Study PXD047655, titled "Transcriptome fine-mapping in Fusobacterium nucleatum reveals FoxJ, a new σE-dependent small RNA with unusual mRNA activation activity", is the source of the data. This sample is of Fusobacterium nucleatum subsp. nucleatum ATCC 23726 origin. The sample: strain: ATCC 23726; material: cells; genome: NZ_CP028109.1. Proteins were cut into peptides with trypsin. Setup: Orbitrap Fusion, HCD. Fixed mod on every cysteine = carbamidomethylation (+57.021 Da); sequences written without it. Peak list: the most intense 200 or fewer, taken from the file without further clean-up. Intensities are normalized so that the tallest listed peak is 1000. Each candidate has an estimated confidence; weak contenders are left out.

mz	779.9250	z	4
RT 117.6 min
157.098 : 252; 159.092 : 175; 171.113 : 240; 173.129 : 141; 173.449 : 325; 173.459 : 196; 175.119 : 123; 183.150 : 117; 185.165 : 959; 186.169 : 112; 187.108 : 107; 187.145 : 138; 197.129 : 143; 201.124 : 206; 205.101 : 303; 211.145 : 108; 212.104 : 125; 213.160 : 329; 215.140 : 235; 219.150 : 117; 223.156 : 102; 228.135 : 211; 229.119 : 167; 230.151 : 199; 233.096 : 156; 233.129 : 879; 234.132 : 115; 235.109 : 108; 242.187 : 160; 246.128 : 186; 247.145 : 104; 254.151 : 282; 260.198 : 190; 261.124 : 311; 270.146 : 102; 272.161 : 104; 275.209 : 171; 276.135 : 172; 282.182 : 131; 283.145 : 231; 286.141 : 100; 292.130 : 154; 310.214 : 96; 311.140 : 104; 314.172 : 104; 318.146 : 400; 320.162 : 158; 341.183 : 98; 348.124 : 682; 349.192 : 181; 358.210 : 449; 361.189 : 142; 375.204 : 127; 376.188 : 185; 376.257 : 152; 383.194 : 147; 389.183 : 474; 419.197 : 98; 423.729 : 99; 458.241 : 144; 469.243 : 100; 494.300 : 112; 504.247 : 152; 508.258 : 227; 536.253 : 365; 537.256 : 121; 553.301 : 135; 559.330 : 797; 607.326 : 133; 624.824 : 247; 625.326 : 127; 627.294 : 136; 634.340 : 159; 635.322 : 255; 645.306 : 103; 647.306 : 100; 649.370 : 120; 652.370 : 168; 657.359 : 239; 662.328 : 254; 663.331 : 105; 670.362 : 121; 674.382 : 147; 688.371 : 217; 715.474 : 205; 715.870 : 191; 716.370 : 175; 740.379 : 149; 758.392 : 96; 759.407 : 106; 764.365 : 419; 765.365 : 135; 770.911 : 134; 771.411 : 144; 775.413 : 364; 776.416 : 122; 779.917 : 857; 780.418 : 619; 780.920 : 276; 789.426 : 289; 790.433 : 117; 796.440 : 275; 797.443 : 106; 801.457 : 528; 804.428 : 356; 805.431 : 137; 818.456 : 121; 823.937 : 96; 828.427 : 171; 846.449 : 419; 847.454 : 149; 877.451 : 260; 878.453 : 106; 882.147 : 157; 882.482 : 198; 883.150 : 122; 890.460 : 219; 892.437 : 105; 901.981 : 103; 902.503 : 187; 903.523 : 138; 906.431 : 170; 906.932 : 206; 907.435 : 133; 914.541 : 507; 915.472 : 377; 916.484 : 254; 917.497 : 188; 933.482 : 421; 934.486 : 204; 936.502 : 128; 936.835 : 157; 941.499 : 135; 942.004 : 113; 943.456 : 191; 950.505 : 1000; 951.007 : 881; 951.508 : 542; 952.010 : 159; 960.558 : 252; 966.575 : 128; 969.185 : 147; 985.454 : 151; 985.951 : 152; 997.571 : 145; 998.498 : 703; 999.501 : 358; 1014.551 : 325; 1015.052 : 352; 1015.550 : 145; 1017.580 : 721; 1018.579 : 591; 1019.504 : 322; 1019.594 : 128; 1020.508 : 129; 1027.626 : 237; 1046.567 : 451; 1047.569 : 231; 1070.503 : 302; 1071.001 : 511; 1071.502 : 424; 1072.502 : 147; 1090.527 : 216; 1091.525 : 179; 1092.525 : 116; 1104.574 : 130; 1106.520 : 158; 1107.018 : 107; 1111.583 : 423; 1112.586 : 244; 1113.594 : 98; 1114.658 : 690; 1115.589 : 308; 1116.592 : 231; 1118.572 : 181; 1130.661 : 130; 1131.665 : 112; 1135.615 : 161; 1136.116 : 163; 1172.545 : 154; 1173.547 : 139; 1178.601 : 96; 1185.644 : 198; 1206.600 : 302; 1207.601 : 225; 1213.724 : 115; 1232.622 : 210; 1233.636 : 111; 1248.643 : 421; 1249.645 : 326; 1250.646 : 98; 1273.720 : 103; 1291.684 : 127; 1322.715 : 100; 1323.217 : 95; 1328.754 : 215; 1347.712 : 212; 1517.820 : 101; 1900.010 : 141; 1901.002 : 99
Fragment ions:
immonium W	159.092
a2	185.165
a2 iso1	186.169
b2	213.160
PGV internal	254.151
y2	275.209
GAF internal	276.135
GVE internal	286.141
YGA internal	292.130
b3	310.214
PYG internal	318.146
GAFV internal	375.204
FVE internal	376.188
y3	376.257
PGVE internal	383.194
PYGA internal	389.183
PYGAF internal	536.253
PYGAF internal iso1	537.256
PGVEGL internal	553.301
y10++	624.824
y10++ iso1	625.326
PYGAFV internal	635.322
y5	649.370
y13++	759.407
y6	796.440
y6 iso1	797.443
y14++	823.937
y24+++	882.147
y24+++ iso1	882.482
y16++	901.981
y25+++	936.502
y25+++ iso1	936.835
y17-H2O++	941.499
y17-H2O++ iso1	942.004
y17++	950.505
y17++ iso1	951.007
y17++ iso2	951.508
y17++ iso3	952.010
y8	998.498
y8 iso1	999.501
y18++	1014.551
y18++ iso1	1015.052
y18++ iso2	1015.550
y9	1111.583
y9 iso1	1112.586
y9 iso2	1113.594
y20++	1135.615
y20++ iso1	1136.116
y10	1248.643
y10 iso1	1249.645
y10 iso2	1250.646
y24++	1322.715
y24++ iso1	1323.217
y11	1347.712
y13	1517.820
y17	1900.010
y17 iso1	1901.002
Plausible peptides: {"VLPYGAFVEIKPGVEGLVHISDFSWTKK": 0.90}
Mods: none; Mass error: -1.2 ppm; Matched intensity: 31%; Protein: 4-hydroxy-3-methylbut-2-enyl diphosphate reductase (ispH, Q8RI52); Residues: 572-599; Species: Fusobacterium nucleatum; Measured neutral mass: 3115.671 Da